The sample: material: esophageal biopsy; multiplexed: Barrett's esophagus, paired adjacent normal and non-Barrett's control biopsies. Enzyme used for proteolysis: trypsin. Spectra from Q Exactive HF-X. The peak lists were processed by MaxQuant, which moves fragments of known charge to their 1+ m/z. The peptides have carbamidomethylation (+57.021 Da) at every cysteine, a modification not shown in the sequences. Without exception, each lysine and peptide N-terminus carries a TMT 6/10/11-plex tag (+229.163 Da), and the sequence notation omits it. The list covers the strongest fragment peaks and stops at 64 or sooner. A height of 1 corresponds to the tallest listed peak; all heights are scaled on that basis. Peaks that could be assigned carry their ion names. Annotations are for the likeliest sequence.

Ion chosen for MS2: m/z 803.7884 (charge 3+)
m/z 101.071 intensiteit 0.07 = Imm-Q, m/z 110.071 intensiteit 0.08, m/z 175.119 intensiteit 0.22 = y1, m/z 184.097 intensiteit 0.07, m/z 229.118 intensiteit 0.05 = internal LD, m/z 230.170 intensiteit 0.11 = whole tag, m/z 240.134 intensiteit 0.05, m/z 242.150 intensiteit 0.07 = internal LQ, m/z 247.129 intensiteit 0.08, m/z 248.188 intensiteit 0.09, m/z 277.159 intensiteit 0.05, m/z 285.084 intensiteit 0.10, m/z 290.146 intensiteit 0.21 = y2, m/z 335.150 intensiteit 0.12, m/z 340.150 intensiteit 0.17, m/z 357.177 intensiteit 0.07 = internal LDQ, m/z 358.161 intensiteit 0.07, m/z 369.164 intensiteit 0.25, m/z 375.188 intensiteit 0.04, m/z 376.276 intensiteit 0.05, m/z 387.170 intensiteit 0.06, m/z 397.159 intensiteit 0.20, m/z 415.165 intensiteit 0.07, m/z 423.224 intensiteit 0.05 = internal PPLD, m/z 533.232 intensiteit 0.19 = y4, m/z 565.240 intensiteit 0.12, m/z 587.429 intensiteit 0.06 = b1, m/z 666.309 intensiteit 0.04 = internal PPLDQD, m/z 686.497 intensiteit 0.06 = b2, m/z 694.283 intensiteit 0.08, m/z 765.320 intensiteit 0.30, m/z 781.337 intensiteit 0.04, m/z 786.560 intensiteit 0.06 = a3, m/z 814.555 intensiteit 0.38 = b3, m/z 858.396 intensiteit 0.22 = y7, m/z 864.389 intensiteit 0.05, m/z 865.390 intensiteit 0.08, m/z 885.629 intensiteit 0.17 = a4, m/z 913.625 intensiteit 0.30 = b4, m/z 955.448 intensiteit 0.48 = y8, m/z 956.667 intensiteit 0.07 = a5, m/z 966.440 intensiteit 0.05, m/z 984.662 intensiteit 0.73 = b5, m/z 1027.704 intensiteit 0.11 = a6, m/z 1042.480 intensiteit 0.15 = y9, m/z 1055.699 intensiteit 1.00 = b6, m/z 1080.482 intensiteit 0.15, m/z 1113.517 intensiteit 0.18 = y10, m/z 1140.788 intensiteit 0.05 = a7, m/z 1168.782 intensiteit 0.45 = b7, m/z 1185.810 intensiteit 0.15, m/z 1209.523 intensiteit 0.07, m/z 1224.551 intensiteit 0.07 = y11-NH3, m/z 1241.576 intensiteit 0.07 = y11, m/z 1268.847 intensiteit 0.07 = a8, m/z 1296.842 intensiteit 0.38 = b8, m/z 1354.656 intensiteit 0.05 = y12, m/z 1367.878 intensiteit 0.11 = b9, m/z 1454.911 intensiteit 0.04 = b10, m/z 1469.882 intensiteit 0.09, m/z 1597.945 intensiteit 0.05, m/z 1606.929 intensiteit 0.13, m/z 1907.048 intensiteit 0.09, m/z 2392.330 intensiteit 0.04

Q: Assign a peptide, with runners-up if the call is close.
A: KVQVAALQASPPLDQDDR (0.99)